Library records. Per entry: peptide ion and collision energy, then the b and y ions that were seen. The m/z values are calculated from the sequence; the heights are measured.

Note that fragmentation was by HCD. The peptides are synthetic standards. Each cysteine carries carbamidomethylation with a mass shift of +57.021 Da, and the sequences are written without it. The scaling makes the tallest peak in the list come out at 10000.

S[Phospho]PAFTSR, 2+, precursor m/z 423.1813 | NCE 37
- 175.119:4500 y1
- 262.151:800 y2
- 265.058:400 b2
- 339.682:400 y6++
- 363.199:2300 y3
- 510.267:10000 y4
- 581.304:4800 y5
- 678.357:600 y6

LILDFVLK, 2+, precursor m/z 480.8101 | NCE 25
- 147.113:100 y1
- 227.175:2500 b2
- 260.197:300 y2
- 367.726:100 y6++
- 424.268:200 y7++
- 506.334:500 y4
- 621.361:1000 y5
- 734.445:10000 y6
- 847.529:1200 y7

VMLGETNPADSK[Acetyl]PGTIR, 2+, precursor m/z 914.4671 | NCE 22
- 175.119:800 y1
- 231.116:800 b2
- 288.203:500 y2
- 344.200:500 b3
- 389.251:200 y3
- 401.222:200 b4
- 446.272:300 y4
- 530.264:1000 b5
- 542.293:300 y10++
- 543.325:10000 y5
- 599.315:100 y11++
- 631.312:900 b6
- 649.839:200 y12++
- 713.430:1100 y6
- 742.871:1400 y14++
- 745.355:3101 b7
- 799.413:5200 y15++
- 800.462:1700 y7
- 864.933:500 y16++
- 913.445:500 b9
- 915.489:1400 y8
- 986.527:600 y9
- 1028.472:1000 b10
- 1083.579:8901 y10
- 1115.504:400 b11
- 1197.622:2500 y11
- 1285.609:3401 b12
- 1298.670:2200 y12
- 1427.713:300 y13
- 1484.734:900 y14
- 1540.731:300 b15
- 1597.818:300 y15
- 1653.815:300 b16

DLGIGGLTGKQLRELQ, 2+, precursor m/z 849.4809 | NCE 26
- 147.076:1200 y1
- 229.118:1400 b2
- 260.160:400 y2
- 286.140:8198 b3
- 399.224:1500 b4
- 456.245:800 b5
- 513.267:1500 b6
- 536.809:600 y9++
- 545.304:1600 y4
- 577.332:500 b12++
- 593.351:800 y10++
- 621.862:2000 y11++
- 626.351:1700 b7
- 650.373:8701 y12++
- 655.383:1400 b13++
- 658.388:1700 y5
- 706.915:3501 y13++
- 719.904:2800 b14++
- 727.398:1000 b8
- 735.425:10000 y14++
- 776.446:9702 b15++
- 784.420:300 b9
- 786.447:3201 y6
- 791.967:9902 y15++
- 912.515:600 b10
- 914.542:1000 y7
- 971.563:4800 y8
- 1040.573:700 b11
- 1072.611:5801 y9
- 1153.658:1300 b12
- 1185.695:1000 y10
- 1242.716:1600 y11
- 1299.738:6001 y12
- 1412.822:200 y13
- 1469.844:200 y14

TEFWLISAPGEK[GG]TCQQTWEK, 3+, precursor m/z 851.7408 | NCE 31
- 147.113:700 y1
- 231.098:4600 b2
- 276.155:600 y2
- 346.174:600 y5++
- 378.166:2300 b3
- 462.235:900 y3
- 563.282:800 y4
- 564.245:900 b4
- 677.329:600 b5
- 691.341:600 y5
- 726.333:300 y10++
- 754.844:300 y11++
- 803.370:10000 y12++
- 819.400:300 y6
- 838.888:1500 y13++
- 882.404:500 y14++
- 938.947:700 y15++
- 979.430:900 y7
- 995.489:400 y16++
- 1080.478:1700 y8
- 1322.616:500 y9
- 1508.680:600 y11
- 1605.733:1500 y12
- 1763.802:300 y14

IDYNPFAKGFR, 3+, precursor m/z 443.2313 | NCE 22
- 175.119:300 y1
- 229.118:2000 b2
- 322.187:200 y2
- 379.209:2200 y3
- 392.182:500 b3
- 411.735:200 y7++
- 468.756:10000 y8++
- 475.243:100 b8++
- 550.288:6099 y9++
- 607.801:2700 y10++
- 936.505:1100 y8

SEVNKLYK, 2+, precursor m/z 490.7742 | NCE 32
- 147.113:3701 y1
- 217.082:10000 b2
- 310.176:3401 y2
- 316.150:1100 b3
- 382.737:2200 y6++
- 423.260:2500 y3
- 447.258:1100 y7++
- 551.355:1600 y4
- 558.288:600 b5
- 665.398:5298 y5
- 671.372:2100 b6
- 764.466:9702 y6
- 834.436:600 b7
- 893.509:700 y7

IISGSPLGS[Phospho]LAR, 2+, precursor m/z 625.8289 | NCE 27
- 175.119:600 y1
- 227.175:4099 b2
- 246.156:300 y2
- 314.207:800 b3
- 359.240:300 y3
- 371.229:300 b4
- 397.202:1801 y7++
- 440.718:400 y8++
- 458.261:700 b5
- 512.745:700 y10++
- 526.238:100 y4
- 569.287:900 y11++
- 583.260:500 y5
- 793.397:4900 y7
- 880.429:800 y8
- 937.450:1600 y9
- 1024.482:10000 y10
- 1137.566:600 y11

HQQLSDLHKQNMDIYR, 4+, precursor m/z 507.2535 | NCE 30
- 175.119:1200 y1
- 254.137:200 b4++
- 266.125:1600 b2
- 297.653:200 b5++
- 338.182:3000 y2
- 349.171:100 y5++
- 394.183:2200 b3
- 402.201:900 y9+++
- 439.896:1899 y10+++
- 451.266:3999 y3
- 480.238:600 b8++
- 507.267:10000 b4
- 525.916:600 b13+++
- 534.269:1400 y8++
- 566.293:6499 y4
- 594.299:800 b5
- 602.798:2400 y9++
- 608.315:900 b10++
- 659.340:1100 y10++
- 665.337:1200 b11++
- 697.334:1000 y5
- 709.326:3101 b6
- 716.854:1200 y11++
- 760.370:1400 y12++
- 788.370:700 b13++
- 811.377:500 y6
- 822.410:300 b7
- 939.435:700 y7
- 1067.530:500 y8

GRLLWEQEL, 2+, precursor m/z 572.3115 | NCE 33
- 132.102:4099 y1
- 214.130:900 b2
- 261.145:600 y2
- 313.692:500 b5++
- 327.214:800 b3
- 378.214:800 b6++
- 389.203:400 y3
- 440.298:5000 b4
- 442.243:400 b7++
- 506.764:500 b8++
- 626.377:7300 b5
- 755.420:10000 b6
- 883.478:7002 b7
- 1012.521:3601 b8

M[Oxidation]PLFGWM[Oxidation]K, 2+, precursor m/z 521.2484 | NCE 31
- 147.113:2000 y1
- 245.095:3501 b2
- 294.148:2167 y2
- 358.180:3999 b3
- 399.204:333 y6++
- 447.731:3501 y7++
- 505.248:1000 b4
- 537.249:6333 y4
- 562.269:333 b5
- 684.317:10000 y5
- 748.349:1000 b6
- 797.401:4333 y6
- 894.454:3833 y7

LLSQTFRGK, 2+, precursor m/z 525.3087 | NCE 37
- 147.113:100 y1
- 204.134:300 y2
- 227.175:2100 b2
- 314.207:200 b3
- 360.235:300 y3
- 368.709:200 y6++
- 412.225:1200 y7++
- 468.767:500 y8++
- 507.304:1200 y4
- 608.352:3401 y5
- 736.410:1600 y6
- 823.442:10000 y7
- 936.526:1300 y8

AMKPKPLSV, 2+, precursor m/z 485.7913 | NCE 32
- 118.086:1100 y1
- 203.085:800 b2
- 205.118:2900 y2
- 318.202:200 y3
- 320.705:200 y6++
- 331.180:200 b3
- 383.736:200 b7++
- 384.753:1899 y7++
- 415.255:8599 y4
- 427.252:200 b8++
- 428.233:300 b4
- 450.273:200 y8++
- 543.350:1300 y5
- 556.328:400 b5
- 640.403:10000 y6
- 766.464:1200 b7
- 768.498:3601 y7
- 853.496:400 b8
- 899.538:200 y8

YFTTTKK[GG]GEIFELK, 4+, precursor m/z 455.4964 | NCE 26
- 147.113:3101 y1
- 260.197:6099 y2
- 268.658:2100 y4++
- 311.139:3701 b2
- 389.239:2800 y3
- 412.187:600 b3
- 469.933:1200 y11+++
- 503.615:3899 y12+++
- 536.308:10000 y4
- 552.638:1700 y13+++
- 585.793:800 b9++
- 603.348:1700 y9++
- 642.335:700 b10++
- 649.392:1600 y5
- 653.872:4800 y10++
- 704.396:6001 y11++
- 754.920:2500 y12++
- 1077.594:600 y8